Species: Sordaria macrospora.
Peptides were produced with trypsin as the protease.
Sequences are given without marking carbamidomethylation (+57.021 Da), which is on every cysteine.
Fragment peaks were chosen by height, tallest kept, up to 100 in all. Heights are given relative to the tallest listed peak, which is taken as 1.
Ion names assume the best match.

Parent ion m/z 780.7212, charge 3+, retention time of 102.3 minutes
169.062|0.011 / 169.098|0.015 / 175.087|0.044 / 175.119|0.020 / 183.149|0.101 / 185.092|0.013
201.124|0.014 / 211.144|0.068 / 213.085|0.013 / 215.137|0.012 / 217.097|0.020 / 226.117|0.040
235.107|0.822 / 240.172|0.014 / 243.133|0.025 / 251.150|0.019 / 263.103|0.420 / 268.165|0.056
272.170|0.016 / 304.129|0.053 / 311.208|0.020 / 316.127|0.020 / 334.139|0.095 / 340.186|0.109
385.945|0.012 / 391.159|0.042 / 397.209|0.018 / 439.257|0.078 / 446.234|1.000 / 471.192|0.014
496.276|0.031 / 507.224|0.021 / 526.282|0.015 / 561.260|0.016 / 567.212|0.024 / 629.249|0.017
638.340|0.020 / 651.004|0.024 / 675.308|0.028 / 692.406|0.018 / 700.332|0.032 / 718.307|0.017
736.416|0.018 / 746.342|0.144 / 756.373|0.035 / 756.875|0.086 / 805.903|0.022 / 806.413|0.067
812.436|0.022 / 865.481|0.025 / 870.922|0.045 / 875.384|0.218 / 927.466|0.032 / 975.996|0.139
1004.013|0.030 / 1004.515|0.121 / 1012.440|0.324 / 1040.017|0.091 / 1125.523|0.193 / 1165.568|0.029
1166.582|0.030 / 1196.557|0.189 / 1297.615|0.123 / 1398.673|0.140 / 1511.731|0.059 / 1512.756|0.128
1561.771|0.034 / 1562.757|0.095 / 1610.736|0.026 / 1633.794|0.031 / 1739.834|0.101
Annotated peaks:
  175.119 y1+ +R
  446.234 y4+ +PSS
  561.260 y5+ +D
  675.308 y6+ +N
  746.342 y7+ +A
  875.384 y8+ +E
  1012.440 y9+ +H
  1125.523 y10+ +L
  1196.557 y11+ +A
  1297.615 y12+ +T
  1398.673 y13+ +T
  1511.731 y14+ +L
  756.373 y14++
  805.903 y15++ +V
  1739.834 y16+ +E
  1004.013 y19++ +GPL
  263.103 b2+ +DF
  334.139 b3+ +A
  391.159 b4+ +G
  1040.017 b20++
  316.127 b3-H2O+
  235.107 a2+
  183.149 internal PL-CO
  185.092 internal PS
  211.144 internal PL
  213.085 internal DP
  215.137 internal LT
  226.117 internal AGP
  243.133 internal LE
  251.150 internal LH
  268.165 internal GPL
  340.186 internal PLE
  397.209 internal GPLE
  439.257 internal PLEV
Candidate peptides:
* DFAGPLEVLTTALHEANDPSSR | high
Modified residues: none
Chemical formula: C101H158N28O36
Mass error: +1.0 ppm
Backbone bonds with an ion: 18 of 21
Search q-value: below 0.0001
Organism: Sordaria macrospora
Measured neutral mass: 2339.142 Da